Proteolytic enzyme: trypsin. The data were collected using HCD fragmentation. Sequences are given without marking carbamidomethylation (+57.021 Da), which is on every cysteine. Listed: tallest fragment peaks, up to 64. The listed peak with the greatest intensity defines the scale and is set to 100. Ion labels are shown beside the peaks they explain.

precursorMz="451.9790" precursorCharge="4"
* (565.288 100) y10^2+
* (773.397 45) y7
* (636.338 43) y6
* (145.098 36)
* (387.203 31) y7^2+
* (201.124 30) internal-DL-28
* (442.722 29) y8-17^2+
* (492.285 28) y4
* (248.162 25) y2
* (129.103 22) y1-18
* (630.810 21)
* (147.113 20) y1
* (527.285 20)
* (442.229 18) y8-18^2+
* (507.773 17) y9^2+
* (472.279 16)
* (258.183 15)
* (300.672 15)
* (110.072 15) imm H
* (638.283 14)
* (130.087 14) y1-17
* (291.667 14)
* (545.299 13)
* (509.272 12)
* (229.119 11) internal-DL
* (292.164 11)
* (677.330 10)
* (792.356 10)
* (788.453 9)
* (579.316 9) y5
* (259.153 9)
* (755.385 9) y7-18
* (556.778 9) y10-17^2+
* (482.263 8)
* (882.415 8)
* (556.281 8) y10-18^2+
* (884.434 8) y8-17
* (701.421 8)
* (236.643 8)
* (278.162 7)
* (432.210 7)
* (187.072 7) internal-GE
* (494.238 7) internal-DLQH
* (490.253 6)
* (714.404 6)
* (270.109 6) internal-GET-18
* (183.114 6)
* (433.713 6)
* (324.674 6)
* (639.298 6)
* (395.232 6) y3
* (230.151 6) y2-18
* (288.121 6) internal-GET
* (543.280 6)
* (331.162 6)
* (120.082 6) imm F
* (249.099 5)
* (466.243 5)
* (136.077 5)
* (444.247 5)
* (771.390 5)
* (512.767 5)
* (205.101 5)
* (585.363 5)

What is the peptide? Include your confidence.
LKGETM[+15.9949]DLQHGSPFTK
Conf.: very strong

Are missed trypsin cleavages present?
No cut occurred after K2, so the count is 1.